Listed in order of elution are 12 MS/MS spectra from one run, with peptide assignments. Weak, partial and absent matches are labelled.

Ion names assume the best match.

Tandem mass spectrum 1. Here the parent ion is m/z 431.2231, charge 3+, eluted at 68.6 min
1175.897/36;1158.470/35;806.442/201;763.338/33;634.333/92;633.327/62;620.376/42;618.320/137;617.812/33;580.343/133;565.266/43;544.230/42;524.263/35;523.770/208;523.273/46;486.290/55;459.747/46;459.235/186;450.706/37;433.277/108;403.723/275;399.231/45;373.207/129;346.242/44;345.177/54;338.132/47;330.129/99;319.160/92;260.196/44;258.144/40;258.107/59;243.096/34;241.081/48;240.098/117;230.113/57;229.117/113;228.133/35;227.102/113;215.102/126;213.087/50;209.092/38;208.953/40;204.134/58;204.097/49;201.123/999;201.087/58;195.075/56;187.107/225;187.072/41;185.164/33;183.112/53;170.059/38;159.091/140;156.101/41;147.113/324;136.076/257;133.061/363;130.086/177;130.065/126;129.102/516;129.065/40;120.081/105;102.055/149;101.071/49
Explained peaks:
| m/z | ion |
|---|---|
| 147.113 | y1 +K |
| 346.242 | y3 +AK |
| 433.277 | y4 +S |
| 580.343 | y5 +F |
| 806.442 | y7 +PE |
| 403.723 | y7^2 |
| 229.117 | b2 +DL |
| 129.102 | y1-H2O |
| 130.086 | y1-NH3 |
| 459.235 | y8-H2O^2 |
| 523.273 | y9-H2O^2 |
| 565.266 | b5-H2O |
| 201.123 | a2 |
| 209.092 | internal EP-H2O |
| 227.102 | internal EP |
| 230.113 | internal QE-CO |
| 240.098 | internal QE-H2O |
| 258.107 | internal QE |
| 101.071 | Imm-Q |
| 102.055 | Imm-E |
| 120.081 | Imm-F |
Best match: DLQEPEFSAKK [confident]
Modified residues: none; Explained intensity: 53%

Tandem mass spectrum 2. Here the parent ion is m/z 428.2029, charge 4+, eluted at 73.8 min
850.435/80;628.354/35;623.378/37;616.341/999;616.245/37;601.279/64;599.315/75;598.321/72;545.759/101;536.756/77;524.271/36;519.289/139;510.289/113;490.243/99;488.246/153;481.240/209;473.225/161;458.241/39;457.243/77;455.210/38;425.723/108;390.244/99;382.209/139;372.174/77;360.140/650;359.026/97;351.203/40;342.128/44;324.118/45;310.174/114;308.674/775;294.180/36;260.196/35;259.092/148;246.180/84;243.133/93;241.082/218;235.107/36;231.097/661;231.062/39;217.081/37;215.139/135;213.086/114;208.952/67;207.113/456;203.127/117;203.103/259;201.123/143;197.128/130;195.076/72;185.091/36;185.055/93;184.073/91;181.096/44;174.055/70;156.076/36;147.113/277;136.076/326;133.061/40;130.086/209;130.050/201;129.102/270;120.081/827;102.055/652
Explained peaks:
| m/z | ion |
|---|---|
| 147.113 | y1 +K |
| 390.244 | y3 +RS |
| 519.289 | y4 +E |
| 616.341 | y5 +P |
| 308.674 | y5^2 |
| 382.209 | y6^2 +F |
| 850.435 | y7 +S |
| 425.723 | y7^2 |
| 490.243 | y8^2 +E |
| 231.097 | b2 +TE |
| 360.140 | b3 +E |
| 473.225 | b4 +L |
| 129.102 | y1-H2O |
| 130.086 | y1-NH3 |
| 599.315 | y5-NH3 |
| 481.240 | y8-H2O^2 |
| 545.759 | y9-H2O^2 |
| 213.086 | b2-H2O |
| 342.128 | b3-H2O |
| 455.210 | b4-H2O |
| 203.103 | a2 |
| 207.113 | internal SF-CO |
| 215.139 | internal EL-CO |
| 217.081 | internal ES |
| 235.107 | internal SF |
| 241.082 | internal EE-H2O |
| 243.133 | internal EL |
| 259.092 | internal EE |
| 372.174 | internal EEL |
| 102.055 | Imm-E |
| 120.081 | Imm-F |
Best match: TEELEEESFPERSK [confident]
Modified residues: none; Explained intensity: 75%

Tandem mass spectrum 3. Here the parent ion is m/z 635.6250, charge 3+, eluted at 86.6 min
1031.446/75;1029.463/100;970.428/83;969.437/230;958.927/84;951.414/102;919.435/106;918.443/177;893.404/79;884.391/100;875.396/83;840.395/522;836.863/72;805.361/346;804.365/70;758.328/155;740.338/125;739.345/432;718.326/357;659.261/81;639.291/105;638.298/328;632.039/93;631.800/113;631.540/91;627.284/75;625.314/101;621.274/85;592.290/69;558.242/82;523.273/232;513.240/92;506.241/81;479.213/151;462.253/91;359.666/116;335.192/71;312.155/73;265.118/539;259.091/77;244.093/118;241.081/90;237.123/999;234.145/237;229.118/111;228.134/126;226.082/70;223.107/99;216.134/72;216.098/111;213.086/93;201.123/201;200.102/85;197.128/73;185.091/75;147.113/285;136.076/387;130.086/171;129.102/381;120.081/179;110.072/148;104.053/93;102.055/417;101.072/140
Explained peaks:
| m/z | ion |
|---|---|
| 147.113 | y1 +K |
| 234.145 | y2 +S |
| 335.192 | y3 +T |
| 523.273 | y5 +ST |
| 638.298 | y6 +D |
| 739.345 | y7 +T |
| 840.395 | y8 +T |
| 969.437 | y9 +E |
| 265.118 | b2 +TY |
| 479.213 | b4 +VD |
| 129.102 | y1-H2O |
| 130.086 | y1-NH3 |
| 216.134 | y2-H2O |
| 506.241 | y5-NH3 |
| 621.274 | y6-NH3 |
| 893.404 | y16-H2O^2 |
| 237.123 | a2 |
| 201.123 | internal DL-CO |
| 216.098 | internal TN |
| 226.082 | internal NE-H2O |
| 229.118 | internal DL |
| 241.081 | internal EE-H2O |
| 244.093 | internal NE |
| 259.091 | internal EE |
| 102.055 | Imm-E |
| 136.076 | Imm-Y |
Best match: TYVDLTNEETTDSTTSK [confident]
Modified residues: none; Explained intensity: 60%
Likely also present: AQSNEEVVQLSPDEETK/3 at m/z 634.97, with b2 200.102, b6 659.261, y6 718.326, b7 758.328, y7 805.361, y8 918.443

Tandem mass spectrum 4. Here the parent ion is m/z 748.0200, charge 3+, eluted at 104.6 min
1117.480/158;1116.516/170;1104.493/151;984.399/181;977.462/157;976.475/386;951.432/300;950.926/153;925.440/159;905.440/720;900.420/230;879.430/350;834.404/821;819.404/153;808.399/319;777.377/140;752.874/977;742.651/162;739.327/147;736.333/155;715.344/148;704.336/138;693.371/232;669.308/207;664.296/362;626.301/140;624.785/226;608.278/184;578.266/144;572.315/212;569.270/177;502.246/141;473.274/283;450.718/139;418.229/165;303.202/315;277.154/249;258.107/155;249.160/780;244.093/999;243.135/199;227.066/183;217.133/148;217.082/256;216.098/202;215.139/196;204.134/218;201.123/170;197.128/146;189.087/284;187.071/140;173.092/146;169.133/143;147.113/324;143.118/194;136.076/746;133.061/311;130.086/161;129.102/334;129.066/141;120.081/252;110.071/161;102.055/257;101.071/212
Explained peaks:
| m/z | ion |
|---|---|
| 147.113 | y1 +K |
| 204.134 | y2 +G |
| 303.202 | y3 +V |
| 418.229 | y4 +D |
| 664.296 | y6 +DM |
| 777.377 | y7 +L |
| 834.404 | y8 +G |
| 905.440 | y9 +A |
| 976.475 | y10 +A |
| 173.092 | b2 +TA |
| 693.371 | b7 |
| 879.430 | b9 +GE |
| 669.308 | b14^2 |
| 129.102 | y1-H2O |
| 130.086 | y1-NH3 |
| 624.785 | b13-H2O^2 |
| 101.071 | Imm-Q |
| 102.055 | Imm-E |
| 110.071 | Imm-H |
Best match: TAVHNGLGEN[+0.9840]GSQAAGLDMDVGK [leaning]; or TAVHNGLGENGSQ[+0.9840]AAGLDMDVGK [doubtful]
The site of the modification is ambiguous.

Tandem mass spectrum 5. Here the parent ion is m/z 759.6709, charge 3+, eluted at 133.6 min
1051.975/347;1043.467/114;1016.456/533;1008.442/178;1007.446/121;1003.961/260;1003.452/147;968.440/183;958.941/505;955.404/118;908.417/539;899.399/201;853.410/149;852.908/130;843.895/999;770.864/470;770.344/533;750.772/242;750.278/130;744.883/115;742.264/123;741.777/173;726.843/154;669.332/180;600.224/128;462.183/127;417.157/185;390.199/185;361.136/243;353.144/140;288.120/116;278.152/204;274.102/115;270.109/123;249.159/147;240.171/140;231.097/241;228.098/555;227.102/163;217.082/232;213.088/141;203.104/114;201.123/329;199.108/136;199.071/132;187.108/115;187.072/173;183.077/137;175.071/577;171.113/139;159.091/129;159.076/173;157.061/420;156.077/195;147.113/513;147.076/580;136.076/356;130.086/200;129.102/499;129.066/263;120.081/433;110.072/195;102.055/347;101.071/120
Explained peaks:
| m/z | ion |
|---|---|
| 147.113 | y1 +K |
| 278.152 | y2 +M |
| 669.332 | y11^2 |
| 726.843 | y12^2 +D |
| 843.895 | y14^2 +FS |
| 908.417 | y15^2 +E |
| 958.941 | y16^2 +T |
| 1016.456 | y17^2 +D |
| 1051.975 | y18^2 +A |
| 175.071 | b2 +SS |
| 361.136 | b4 +AD |
| 462.183 | b5 +T |
| 129.102 | y1-H2O |
| 130.086 | y1-NH3 |
| 1007.446 | y17-H2O^2 |
| 1043.467 | y18-NH3^2 |
| 157.061 | b2-H2O |
| 228.098 | b3-H2O |
| 147.076 | a2 |
| 159.076 | internal SA |
| 187.072 | internal AD |
| 199.071 | internal DT-H2O |
| 203.104 | internal TT |
| 213.088 | internal TE-H2O |
| 217.082 | internal DT |
| 231.097 | internal TE |
| 270.109 | internal ADT-H2O |
| 274.102 | internal SAD |
| 288.120 | internal ADT |
| 102.055 | Imm-E |
| 120.081 | Imm-F |
Best match: SSADTEFSDEC[+57.0215]TTAERVLMK [fairly confident]
Modified residues: carbamidomethylation on C11; Explained intensity: 61%

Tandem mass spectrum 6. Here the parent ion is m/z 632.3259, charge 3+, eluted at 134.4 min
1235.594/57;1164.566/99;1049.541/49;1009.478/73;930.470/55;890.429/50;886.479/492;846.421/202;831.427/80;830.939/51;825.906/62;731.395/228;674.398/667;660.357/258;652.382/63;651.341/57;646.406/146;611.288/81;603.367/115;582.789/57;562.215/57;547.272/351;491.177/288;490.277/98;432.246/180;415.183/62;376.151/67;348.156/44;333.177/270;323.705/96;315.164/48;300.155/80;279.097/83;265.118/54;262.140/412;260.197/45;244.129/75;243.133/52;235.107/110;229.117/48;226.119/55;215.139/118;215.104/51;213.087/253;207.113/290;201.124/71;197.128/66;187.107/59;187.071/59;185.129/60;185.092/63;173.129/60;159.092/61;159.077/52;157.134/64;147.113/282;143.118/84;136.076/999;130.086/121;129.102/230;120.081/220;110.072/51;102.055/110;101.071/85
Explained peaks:
| m/z | ion |
|---|---|
| 147.113 | y1 +K |
| 262.140 | y2 +N[+0.9840] |
| 333.177 | y3 +A |
| 432.246 | y4 +V |
| 547.272 | y5 +D |
| 660.357 | y6 +L |
| 731.395 | y7 +A |
| 846.421 | y8 +D |
| 1009.478 | y9 +Y |
| 611.288 | y11^2 +PD |
| 830.939 | y15^2 |
| 235.107 | b2 +AY |
| 490.277 | b4 +VR |
| 603.367 | b5 +L |
| 674.398 | b6 +A |
| 886.479 | b8 +PD |
| 1049.541 | b9 +Y |
| 1164.566 | b10 +D |
| 582.789 | b10^2 |
| 129.102 | y1-H2O |
| 130.086 | y1-NH3 |
| 244.129 | y2-H2O |
| 315.164 | y3-H2O |
| 207.113 | a2 |
| 646.406 | a6 |
| 157.134 | internal LA-CO |
| 159.077 | internal DA-CO |
| 185.092 | internal PD-CO |
| 185.129 | internal LA |
| 187.071 | internal DA |
| 187.107 | internal DV-CO |
| 201.124 | internal LD-CO |
| 213.087 | internal PD |
| 215.104 | internal DV |
| 229.117 | internal LD |
| 279.097 | internal DY |
| 300.155 | internal DAL |
| 376.151 | internal PDY |
| 415.183 | internal DALD |
| 491.177 | internal PDYD |
| 562.215 | internal PDYDA |
| 136.076 | Imm-Y |
Best match: AYVRLAPDYDALDVAN[+0.9840]K [confident]
Modified residues: deamidation on N16; Explained intensity: 82%

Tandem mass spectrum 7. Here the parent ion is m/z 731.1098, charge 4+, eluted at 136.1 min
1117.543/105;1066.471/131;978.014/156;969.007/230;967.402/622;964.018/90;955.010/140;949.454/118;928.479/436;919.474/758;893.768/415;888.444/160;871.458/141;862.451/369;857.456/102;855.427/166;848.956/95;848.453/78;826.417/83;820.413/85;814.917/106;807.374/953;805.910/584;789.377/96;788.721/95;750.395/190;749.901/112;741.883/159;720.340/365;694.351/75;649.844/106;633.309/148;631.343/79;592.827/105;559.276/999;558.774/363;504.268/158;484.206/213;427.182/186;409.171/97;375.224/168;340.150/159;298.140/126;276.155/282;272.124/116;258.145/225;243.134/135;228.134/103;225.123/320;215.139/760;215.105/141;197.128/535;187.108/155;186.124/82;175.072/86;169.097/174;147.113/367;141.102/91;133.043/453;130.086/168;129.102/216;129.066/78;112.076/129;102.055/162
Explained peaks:
| m/z | ion |
|---|---|
| 147.113 | y1 +K |
| 276.155 | y2 +E |
| 375.224 | y3 +V |
| 504.268 | y4 +E |
| 633.309 | y5 +E |
| 720.340 | y6 +S |
| 807.374 | y7 +S |
| 967.402 | y8 +C[+57.0215] |
| 484.206 | y8^2 |
| 1066.471 | y9 +V |
| 788.721 | y20^3 |
| 826.417 | y21^3 +L |
| 855.427 | y22^3 +S |
| 893.768 | y23^3 +D |
| 243.134 | b2 +EL |
| 750.395 | b13^2 |
| 814.917 | b14^2 +Q[+0.9840] |
| 871.458 | b15^2 +L |
| 928.479 | b16^2 +N |
| 978.014 | b17^2 +V |
| 129.102 | y1-H2O |
| 130.086 | y1-NH3 |
| 258.145 | y2-H2O |
| 225.123 | b2-H2O |
| 340.150 | b3-H2O |
| 427.182 | b4-H2O |
| 741.883 | b13-NH3^2 |
| 805.910 | b14-H2O^2 |
| 862.451 | b15-H2O^2 |
| 919.474 | b16-H2O^2 |
| 969.007 | b17-H2O^2 |
| 102.055 | a1 |
| 215.139 | a2 |
| 175.072 | internal SS |
| 228.134 | internal LN |
| 133.043 | Imm-C(cam) |
Best match: ELDSLNSDRLRTVQ[+0.9840]LNVC[+57.0215]SSEEVEK [fairly confident]; or ELDSLN[+0.9840]SDRLRTVQLNVC[+57.0215]SSEEVEK [doubtful]
The site of the modification is ambiguous.
Modified residues: deamidation on Q14 and carbamidomethylation on C18; Explained intensity: 69%

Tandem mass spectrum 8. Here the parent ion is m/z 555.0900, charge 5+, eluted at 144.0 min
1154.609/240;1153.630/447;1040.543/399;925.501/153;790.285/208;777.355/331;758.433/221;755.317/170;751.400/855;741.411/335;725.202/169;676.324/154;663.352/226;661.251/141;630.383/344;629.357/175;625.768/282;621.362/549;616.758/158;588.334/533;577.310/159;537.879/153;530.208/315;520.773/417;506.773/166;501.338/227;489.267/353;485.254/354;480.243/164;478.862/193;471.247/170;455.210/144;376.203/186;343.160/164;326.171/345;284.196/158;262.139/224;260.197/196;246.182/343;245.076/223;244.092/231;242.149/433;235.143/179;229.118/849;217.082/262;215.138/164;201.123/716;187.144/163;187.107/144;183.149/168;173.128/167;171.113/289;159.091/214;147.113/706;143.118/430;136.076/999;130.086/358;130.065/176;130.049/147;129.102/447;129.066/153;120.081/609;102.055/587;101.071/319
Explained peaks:
| m/z | ion |
|---|---|
| 147.113 | y1 +K |
| 246.182 | y2 +V |
| 489.267 | y4 +QD |
| 588.334 | y5 +V |
| 751.400 | y6 +Y |
| 376.203 | y6^2 |
| 229.118 | b2 +VE |
| 485.254 | b8^2 |
| 1040.543 | b9 +A |
| 520.773 | b9^2 |
| 1153.630 | b10 +I |
| 577.310 | b10^2 |
| 129.102 | y1-H2O |
| 130.086 | y1-NH3 |
| 201.123 | a2 |
| 326.171 | internal PLD |
| 343.160 | internal VQD |
| 101.071 | Imm-Q |
| 102.055 | Imm-E |
| 136.076 | Imm-Y |
Best match: VEVVEERQAIPLDENEGIYVQDVK [fairly confident]
Modified residues: none; Explained intensity: 49%

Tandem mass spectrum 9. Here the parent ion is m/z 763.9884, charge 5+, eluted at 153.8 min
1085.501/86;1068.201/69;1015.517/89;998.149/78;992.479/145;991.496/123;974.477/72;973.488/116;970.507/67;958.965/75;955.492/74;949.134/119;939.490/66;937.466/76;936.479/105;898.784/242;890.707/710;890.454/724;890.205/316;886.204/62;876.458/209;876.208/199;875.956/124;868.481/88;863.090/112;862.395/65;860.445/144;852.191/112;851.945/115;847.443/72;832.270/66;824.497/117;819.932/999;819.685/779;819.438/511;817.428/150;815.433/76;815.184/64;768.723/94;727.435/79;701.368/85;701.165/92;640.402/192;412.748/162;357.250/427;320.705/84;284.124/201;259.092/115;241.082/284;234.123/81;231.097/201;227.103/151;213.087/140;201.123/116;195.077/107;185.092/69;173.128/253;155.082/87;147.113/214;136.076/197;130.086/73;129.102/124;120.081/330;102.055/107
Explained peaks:
| m/z | ion |
|---|---|
| 147.113 | y1 +K |
| 357.250 | y3 +PL |
| 640.402 | y6 +PSV |
| 320.705 | y6^2 |
| 727.435 | y7 +S |
| 412.748 | y8^2 +P |
| 817.428 | y22^3 |
| 860.445 | y23^3 +E |
| 898.784 | y24^3 +D |
| 936.479 | y25^3 +I |
| 259.092 | b2 +EE |
| 974.477 | b17^2 |
| 949.134 | b25^3 |
| 998.149 | b26^3 +F |
| 129.102 | y1-H2O |
| 130.086 | y1-NH3 |
| 241.082 | b2-H2O |
| 102.055 | a1 |
| 231.097 | a2 |
| 284.124 | internal EGP |
| 120.081 | Imm-F |
Best match: EEGPEPRLTIDEAPQERLRETEGPDFPSPSVPLK [fairly confident]
Modified residues: none; Explained intensity: 31%

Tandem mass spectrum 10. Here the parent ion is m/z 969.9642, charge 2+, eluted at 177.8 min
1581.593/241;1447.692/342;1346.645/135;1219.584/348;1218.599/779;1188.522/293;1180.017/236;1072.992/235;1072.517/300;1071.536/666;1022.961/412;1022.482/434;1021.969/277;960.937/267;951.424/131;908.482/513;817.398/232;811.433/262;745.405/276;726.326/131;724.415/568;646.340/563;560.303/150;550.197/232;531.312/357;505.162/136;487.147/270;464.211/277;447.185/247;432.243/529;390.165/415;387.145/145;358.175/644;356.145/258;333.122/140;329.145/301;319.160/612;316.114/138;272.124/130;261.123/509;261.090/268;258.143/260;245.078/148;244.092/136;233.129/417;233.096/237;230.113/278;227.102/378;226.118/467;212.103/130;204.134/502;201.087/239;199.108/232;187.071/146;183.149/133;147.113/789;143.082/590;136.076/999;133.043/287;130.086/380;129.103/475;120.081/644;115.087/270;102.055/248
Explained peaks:
| m/z | ion |
|---|---|
| 147.113 | y1 +K |
| 204.134 | y2 +G |
| 319.160 | y3 +D |
| 432.243 | y4 +L |
| 531.312 | y5 +V |
| 646.340 | y6 +D |
| 745.405 | y7 +V |
| 908.482 | y8 +Y |
| 1071.536 | y9 +Y |
| 1218.599 | y10 +F |
| 1346.645 | y11 +Q |
| 1447.692 | y12 +T |
| 143.082 | b2 +AA |
| 272.124 | b3 +E |
| 329.145 | b4 +G |
| 129.103 | y1-H2O |
| 130.086 | y1-NH3 |
| 115.087 | a2 |
| 960.937 | precursor-H2O^2 |
| 187.071 | internal EG |
| 201.087 | internal AE |
| 212.103 | internal TQ-H2O |
| 230.113 | internal TQ |
| 102.055 | Imm-E |
| 120.081 | Imm-F |
| 136.076 | Imm-Y |
Best match: AAEGYTQFYYVDVLDGK [confident]
Modified residues: none; Explained intensity: 51%

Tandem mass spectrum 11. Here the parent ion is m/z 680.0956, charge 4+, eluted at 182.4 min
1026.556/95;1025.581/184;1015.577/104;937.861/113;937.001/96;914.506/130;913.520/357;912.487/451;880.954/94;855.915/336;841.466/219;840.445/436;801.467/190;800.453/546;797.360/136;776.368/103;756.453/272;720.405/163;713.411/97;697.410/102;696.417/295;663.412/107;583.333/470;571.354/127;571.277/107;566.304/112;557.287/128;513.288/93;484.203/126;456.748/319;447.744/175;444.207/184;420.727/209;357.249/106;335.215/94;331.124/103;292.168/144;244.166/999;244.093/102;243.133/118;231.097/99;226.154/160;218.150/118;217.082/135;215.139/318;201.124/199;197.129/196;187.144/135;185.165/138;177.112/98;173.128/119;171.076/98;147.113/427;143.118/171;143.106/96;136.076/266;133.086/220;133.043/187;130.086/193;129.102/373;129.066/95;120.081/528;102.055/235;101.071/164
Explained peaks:
| m/z | ion |
|---|---|
| 147.113 | y1 +K |
| 244.166 | y2 +P |
| 357.249 | y3 +L |
| 713.411 | y6 +DQL |
| 800.453 | y7 +S |
| 913.520 | y8 +L |
| 583.333 | b5 |
| 292.168 | b5^2 |
| 696.417 | b6 +I |
| 912.487 | b8 +TD |
| 456.748 | b8^2 |
| 1025.581 | b9 +I |
| 513.288 | b9^2 |
| 129.102 | y1-H2O |
| 130.086 | y1-NH3 |
| 226.154 | y2-H2O |
| 566.304 | b5-NH3 |
| 447.744 | b8-H2O^2 |
| 101.071 | a1 |
| 331.124 | internal SDQ |
| 444.207 | internal LSDQ |
| 102.055 | Imm-E |
| 133.043 | Imm-C(cam) |
Best match: QARNLITDIC[+57.0215]TEQC[+57.0215]TLSDQLLPK [fairly confident]
Modified residues: carbamidomethylation on C10 and carbamidomethylation on C14; Explained intensity: 49%

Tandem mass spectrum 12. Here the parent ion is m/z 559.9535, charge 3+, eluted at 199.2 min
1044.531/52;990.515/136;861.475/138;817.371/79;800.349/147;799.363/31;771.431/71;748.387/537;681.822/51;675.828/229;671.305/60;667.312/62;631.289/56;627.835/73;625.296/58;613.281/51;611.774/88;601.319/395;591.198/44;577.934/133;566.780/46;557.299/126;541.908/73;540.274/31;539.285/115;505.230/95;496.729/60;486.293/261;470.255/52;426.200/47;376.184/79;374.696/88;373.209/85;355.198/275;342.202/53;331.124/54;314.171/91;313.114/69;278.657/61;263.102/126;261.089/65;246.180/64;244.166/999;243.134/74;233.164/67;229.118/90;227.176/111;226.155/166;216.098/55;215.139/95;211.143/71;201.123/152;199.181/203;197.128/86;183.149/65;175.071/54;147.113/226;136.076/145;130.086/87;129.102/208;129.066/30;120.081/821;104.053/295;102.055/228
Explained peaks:
| m/z | ion |
|---|---|
| 147.113 | y1 +K |
| 244.166 | y2 +P |
| 373.209 | y3 +E |
| 486.293 | y4 +I |
| 601.319 | y5 +D |
| 748.387 | y6 +F |
| 374.696 | y6^2 |
| 861.475 | y7 +I |
| 990.515 | y8 +E |
| 227.176 | b2 +LL |
| 342.202 | b3 +D |
| 557.299 | b5 +NT |
| 817.371 | b7 +ME |
| 129.102 | y1-H2O |
| 130.086 | y1-NH3 |
| 226.155 | y2-H2O |
| 355.198 | y3-H2O |
| 539.285 | b5-H2O |
| 671.305 | b6-NH3 |
| 799.363 | b7-H2O |
| 800.349 | b7-NH3 |
| 199.181 | a2 |
| 201.123 | internal LD-CO |
| 215.139 | internal EI-CO |
| 216.098 | internal NT |
| 229.118 | internal LD |
| 243.134 | internal EI |
| 261.089 | internal ME |
| 263.102 | internal FD |
| 313.114 | internal DNT-H2O |
| 331.124 | internal DNT |
| 376.184 | internal IFD |
| 505.230 | internal EIFD |
| 102.055 | Imm-E |
| 104.053 | Imm-M |
| 120.081 | Imm-F |
Best match: LLDNTMEIFDIEPK [confident]
Modified residues: none; Explained intensity: 77%

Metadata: The origin of the sample is Homo sapiens. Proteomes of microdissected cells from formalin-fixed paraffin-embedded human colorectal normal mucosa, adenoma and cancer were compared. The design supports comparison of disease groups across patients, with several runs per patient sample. Enzyme: trypsin. The peptide ions were fragmented by HCD.